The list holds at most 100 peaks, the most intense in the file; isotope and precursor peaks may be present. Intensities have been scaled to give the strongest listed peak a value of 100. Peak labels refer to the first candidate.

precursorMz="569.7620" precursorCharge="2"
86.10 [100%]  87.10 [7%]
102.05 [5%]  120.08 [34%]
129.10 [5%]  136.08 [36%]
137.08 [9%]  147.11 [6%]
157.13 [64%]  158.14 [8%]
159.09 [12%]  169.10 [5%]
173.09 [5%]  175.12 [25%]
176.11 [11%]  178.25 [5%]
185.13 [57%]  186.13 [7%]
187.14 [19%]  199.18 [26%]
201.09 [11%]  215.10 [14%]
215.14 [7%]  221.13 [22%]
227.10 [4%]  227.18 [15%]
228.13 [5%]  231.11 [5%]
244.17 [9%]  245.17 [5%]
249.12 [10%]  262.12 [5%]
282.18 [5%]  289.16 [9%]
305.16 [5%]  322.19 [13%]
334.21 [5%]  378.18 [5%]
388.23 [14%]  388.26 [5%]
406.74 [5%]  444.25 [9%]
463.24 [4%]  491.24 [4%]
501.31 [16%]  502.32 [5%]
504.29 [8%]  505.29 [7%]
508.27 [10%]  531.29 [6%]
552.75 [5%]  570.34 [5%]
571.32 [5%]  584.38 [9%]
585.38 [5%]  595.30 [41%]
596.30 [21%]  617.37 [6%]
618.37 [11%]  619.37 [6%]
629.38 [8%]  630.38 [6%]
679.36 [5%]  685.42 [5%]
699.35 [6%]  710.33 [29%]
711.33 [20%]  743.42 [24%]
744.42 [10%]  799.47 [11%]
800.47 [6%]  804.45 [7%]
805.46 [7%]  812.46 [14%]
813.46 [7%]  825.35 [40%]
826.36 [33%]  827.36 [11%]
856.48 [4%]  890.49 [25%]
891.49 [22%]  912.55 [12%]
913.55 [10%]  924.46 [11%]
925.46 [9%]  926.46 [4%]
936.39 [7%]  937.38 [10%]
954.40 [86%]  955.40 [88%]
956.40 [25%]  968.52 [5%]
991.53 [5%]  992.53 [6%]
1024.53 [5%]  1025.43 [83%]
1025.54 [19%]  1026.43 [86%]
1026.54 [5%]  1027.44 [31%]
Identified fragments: 175.12 (y1), 322.19 (y2), 508.27 (y3), 595.30 (y4), 710.33 (y5), 825.35 (y6), 954.40 (y7), 1025.43 (y8), 185.13 (b2), 305.16 (y2-NH3), 491.24 (y3-NH3), 936.39 (y7-H2O), 157.13 (a2), 173.09 (internal AE-CO), 201.09 (internal AE), 86.10 (Imm-L/I), 102.05 (Imm-E), 120.08 (Imm-F), 159.09 (Imm-W), 87.10 (Imm-L/I isotope), 158.14 (a2 isotope), 186.13 (b2 isotope), 596.30 (y4 isotope), 711.33 (y5 isotope), 826.36 (y6 isotope), 827.36 (y6 2nd isotope), 955.40 (y7 isotope), 956.40 (y7 2nd isotope), 1026.43 (y8 isotope), 1027.44 (y8 2nd isotope)
Candidates, best first:
* IAEDDSWFR	0.99
Chemical formula: C51H71N13O17 | Monoisotopic mass: 1137.5091 Da | Mass error: +0.3 ppm | Share of listed intensity explained: 60% | Precursor neutral mass: 1137.509 Da | Peptide ends: one end was not made by the enzyme

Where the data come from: The sample is from Prevotella intermedia ATCC 25611 = DSM 20706. Conditions of this sample: strain: ATCC 25611. The digesting enzyme was trypsin. Measurements were performed with Orbitrap Fusion Lumos as the instrument.